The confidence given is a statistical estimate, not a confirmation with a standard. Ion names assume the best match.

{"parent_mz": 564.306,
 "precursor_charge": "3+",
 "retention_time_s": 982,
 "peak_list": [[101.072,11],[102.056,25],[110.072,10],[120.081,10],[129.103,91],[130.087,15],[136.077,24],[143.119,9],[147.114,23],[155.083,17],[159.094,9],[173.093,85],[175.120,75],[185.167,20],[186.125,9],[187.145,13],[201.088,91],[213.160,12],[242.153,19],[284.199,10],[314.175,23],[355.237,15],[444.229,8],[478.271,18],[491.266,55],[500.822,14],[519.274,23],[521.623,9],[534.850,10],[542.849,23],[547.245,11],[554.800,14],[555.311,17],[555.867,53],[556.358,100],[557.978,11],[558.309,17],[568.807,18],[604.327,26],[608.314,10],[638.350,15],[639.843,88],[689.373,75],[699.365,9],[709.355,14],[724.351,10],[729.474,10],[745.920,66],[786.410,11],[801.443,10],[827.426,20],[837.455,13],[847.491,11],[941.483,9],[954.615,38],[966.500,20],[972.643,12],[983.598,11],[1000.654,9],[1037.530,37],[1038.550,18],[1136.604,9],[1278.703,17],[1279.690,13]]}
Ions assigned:
y1-H2O 129.103
b2 201.088
y12²⁺ 639.843
a2 173.093
y13²⁺ 689.373
y14²⁺ 745.920
y9 1037.530
y11²⁺ 604.327
immonium E 102.056
y9²⁺ 519.274
y1 147.114
b3 314.175
int LV-CO 185.167
y8 966.500
int VAA 242.153
y10²⁺ 568.807
y12 1278.703
b6 555.311
p-H2O³⁺ 558.309
y1-NH3 130.087
int LVAA 355.237
y6 709.355
y7 837.455
int LV 213.160
y5 608.314
int LVA 284.199
y15-H2O²⁺ 801.443
y10 1136.604
Peptide call: AELVAAVAEKTDMSKK
Confidence in the match: good
Close rivals: none in contention
Modifications: none
Calculated mass: 1689.8971 Da
Share of listed intensity explained: 56%
Bond coverage: 11 of 15
Measured neutral mass: 1689.896 Da
Order taken from the database: A1-E2, D12-K15

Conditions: The sample is from Acididesulfobacillus acetoxydans. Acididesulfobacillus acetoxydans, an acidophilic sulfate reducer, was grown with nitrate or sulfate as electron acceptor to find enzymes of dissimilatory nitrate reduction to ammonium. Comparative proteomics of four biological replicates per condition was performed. Conditions of this sample: strain: DSM 29876; material: cells; medium: anoxic basal medium with glycerol and yeast extract; time: mid-exponential phase; treatment: sulfate as electron acceptor (20 mM sulfate). Enzyme: trypsin. The instrument was Orbitrap Exploris 480, and the fragmentation method was HCD.